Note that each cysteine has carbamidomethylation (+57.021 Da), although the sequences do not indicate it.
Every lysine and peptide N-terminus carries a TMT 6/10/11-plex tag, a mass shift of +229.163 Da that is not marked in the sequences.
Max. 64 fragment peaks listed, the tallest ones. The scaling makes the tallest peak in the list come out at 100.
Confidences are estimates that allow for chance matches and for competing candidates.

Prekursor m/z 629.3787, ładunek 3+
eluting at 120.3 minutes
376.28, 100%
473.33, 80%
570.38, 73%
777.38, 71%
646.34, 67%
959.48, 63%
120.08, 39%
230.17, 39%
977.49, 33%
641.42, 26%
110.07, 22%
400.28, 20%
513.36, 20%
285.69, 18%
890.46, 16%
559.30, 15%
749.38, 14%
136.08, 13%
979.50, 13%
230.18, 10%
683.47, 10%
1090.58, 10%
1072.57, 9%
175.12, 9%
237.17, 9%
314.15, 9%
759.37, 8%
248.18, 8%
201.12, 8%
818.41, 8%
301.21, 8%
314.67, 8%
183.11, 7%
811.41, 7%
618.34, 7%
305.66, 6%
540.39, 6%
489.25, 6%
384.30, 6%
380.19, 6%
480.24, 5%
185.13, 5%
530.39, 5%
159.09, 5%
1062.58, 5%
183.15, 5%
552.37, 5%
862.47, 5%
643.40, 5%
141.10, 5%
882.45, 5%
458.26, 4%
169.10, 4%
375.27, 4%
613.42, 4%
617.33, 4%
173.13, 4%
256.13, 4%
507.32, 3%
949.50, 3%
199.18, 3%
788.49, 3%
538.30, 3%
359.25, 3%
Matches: {"GNGTSMISLIIPPK": "near certain"}
Theoretical neutral mass: 1885.1113 Da
Intensity explained: 68%
Residues whose order the peaks leave open: G1-G3
Marked peaks:
m/z 173.13: int(IS-CO)
m/z 183.11: int(IS-H2O)
m/z 201.12: int(IS)
m/z 230.17: whole tag
m/z 237.17: y(2)++
m/z 285.69: y(3)++
m/z 359.25: y(1)-NH3+
m/z 376.28: y(1)+
m/z 458.26: b(3)+
m/z 473.33: y(2)+
m/z 552.37: y(3)-H2O+
m/z 559.30: b(4)+
m/z 570.38: y(3)+
m/z 618.34: a(5)+
m/z 646.34: b(5)+
m/z 683.47: y(4)+
m/z 749.38: a(6)+
m/z 759.37: b(6)-H2O+
m/z 777.38: b(6)+
m/z 862.47: a(7)+
m/z 890.46: b(7)+
m/z 949.50: a(8)+
m/z 959.48: b(8)-H2O+
m/z 977.49: b(8)+
m/z 1062.58: a(9)+
m/z 1072.57: b(9)-H2O+
m/z 1090.58: b(9)+

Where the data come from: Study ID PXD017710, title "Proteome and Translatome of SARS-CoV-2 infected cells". Organism(s): Homo sapiens. Recorded for this sample: run type: fraction series; material: cells; fraction: 8. Cleaved with trypsin. The mass spectrometer used was Q Exactive HF, with HCD as the fragmentation method.